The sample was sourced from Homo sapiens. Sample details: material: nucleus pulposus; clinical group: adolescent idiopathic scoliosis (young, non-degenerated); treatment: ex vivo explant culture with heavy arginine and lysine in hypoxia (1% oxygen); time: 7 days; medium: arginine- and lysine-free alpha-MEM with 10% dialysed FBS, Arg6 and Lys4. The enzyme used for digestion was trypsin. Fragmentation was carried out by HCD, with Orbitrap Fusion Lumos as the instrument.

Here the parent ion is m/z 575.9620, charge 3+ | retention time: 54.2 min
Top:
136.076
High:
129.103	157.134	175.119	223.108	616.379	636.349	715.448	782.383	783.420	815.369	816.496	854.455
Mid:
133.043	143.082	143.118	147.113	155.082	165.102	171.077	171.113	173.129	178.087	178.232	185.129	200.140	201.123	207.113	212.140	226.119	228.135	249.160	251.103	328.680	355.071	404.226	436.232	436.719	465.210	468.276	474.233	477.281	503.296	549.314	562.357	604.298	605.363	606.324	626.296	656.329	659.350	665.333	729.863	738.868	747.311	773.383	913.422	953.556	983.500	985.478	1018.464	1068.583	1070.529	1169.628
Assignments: 136.076 imm(Y); 175.119 y1; 226.119 b2-NH3; 328.680 b5++; 436.232 y3; 436.719 b7++; 549.314 y4; 604.298 y10++; 636.349 y5; 783.420 y6; 854.455 y7; 983.500 y8; 1070.529 y9
Best candidate: KNLYHSEAFSINFR (confident, 99%)
PTMs: none | Calculated mass: 1724.8635 Da | Error: +0.4 ppm | Bonds covered: 9 of 13 | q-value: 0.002 | Source protein: Alpha-1-antiproteinase (SERPINA1, P34955) | Position in protein: 157-170 | Organism: Bos taurus | Cleavage: one end was not made by the enzyme | Residues whose order the peaks leave open: K1-Y4, N12-F13